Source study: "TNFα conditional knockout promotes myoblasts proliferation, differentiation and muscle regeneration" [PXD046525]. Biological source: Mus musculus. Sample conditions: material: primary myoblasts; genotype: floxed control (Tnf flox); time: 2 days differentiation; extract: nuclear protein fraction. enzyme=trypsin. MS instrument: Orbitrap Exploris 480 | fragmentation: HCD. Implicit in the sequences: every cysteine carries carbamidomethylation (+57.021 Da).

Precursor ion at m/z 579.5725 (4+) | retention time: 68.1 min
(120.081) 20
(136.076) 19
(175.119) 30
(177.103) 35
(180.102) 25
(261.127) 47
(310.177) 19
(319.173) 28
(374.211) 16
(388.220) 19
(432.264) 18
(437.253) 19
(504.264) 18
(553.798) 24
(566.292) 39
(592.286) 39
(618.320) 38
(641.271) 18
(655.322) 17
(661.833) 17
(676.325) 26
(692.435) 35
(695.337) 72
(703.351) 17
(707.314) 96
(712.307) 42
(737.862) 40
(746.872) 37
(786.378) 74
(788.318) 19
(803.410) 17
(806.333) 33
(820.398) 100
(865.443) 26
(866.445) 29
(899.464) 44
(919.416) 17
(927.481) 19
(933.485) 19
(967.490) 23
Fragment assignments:
  310.177 y2
  692.435 y6
  504.264 b8^2
  553.798 b9^2
  618.320 b10^2
  661.833 b11^2
  120.081 b2-NH3^2
  703.351 b12-H2O^2
  746.872 b13-H2O^2
  803.410 b14-H2O^2
  136.076 Y immonium
Peptide matches: {"RVCQNVHLVESTSLLGLVYK": "90%"}
Modifications: only the fixed ones
Molecular formula: C102H171N29O30S
Monoisotopic mass: 2314.2467 Da
Precursor mass error: +6.1 ppm
Matched intensity: 20%
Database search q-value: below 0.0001
Protein: Antiviral innate immune response effector IFIT1 (Ifit1, Q64282)
Location: 418-437
Order not fixed by the main ion series: R1-L8, T12-L14, L15-V18, Y19-K20
Further peaks fit a co-eluting peptide: GFGTDEQAIIDCLGSR [z=3] - y1 175.119, y3 319.173, y5 592.286, y6 707.314, b8 806.333, y7 820.398, b9 919.416, y8 933.485